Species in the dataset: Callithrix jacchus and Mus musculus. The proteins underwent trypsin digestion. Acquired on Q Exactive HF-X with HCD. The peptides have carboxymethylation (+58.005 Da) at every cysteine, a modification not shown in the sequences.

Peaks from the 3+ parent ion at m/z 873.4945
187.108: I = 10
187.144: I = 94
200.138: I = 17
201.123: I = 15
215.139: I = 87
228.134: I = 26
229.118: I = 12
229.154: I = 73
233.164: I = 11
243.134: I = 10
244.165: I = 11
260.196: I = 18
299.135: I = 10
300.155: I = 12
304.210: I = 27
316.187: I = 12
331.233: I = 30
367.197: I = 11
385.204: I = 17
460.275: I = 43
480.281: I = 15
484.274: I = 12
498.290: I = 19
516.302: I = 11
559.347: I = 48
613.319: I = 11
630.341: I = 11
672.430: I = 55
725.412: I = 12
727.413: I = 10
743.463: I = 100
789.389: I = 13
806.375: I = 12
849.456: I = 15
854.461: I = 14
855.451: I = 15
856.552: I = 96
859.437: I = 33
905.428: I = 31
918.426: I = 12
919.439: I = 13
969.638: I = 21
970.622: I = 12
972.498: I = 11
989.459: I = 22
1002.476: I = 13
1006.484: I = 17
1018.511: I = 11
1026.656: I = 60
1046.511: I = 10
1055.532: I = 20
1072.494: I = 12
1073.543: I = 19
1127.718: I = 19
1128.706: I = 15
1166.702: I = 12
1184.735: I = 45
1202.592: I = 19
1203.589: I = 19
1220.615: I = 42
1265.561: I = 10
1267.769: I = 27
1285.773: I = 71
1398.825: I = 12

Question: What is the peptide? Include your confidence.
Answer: TLTSLNLESNFITGTGILALVEALK
Reliability: very high

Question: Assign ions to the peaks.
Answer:
ion	m/z
y7	743.463
y8	856.552
a2	187.144
b2	215.139
y13	1285.773
y10	1026.656
y6	672.430
y5	559.347
y12	1184.735
y4	460.275
b11	1220.615
y3	331.233
y13-18	1267.769
internal LN	228.134
y9	969.638
b10-18	1055.532
b10	1073.543
b11-17	1203.589
y11	1127.718
b11-18	1202.592
b5-18	498.290
y2	260.196
internal LN-28	200.138
b4-18	385.204
b8-17	855.451
internal SL	201.123
b8-18	854.461
y12-18	1166.702
internal VEA	300.155
b7-18	725.412
internal VE	229.118
b3	316.187
b6-17	613.319
b5	516.302
b6	630.341
internal LE	243.134

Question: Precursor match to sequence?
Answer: Referenced to the computed m/z of 873.4932, the error is +1.5 ppm.

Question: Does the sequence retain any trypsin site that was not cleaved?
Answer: No site was missed.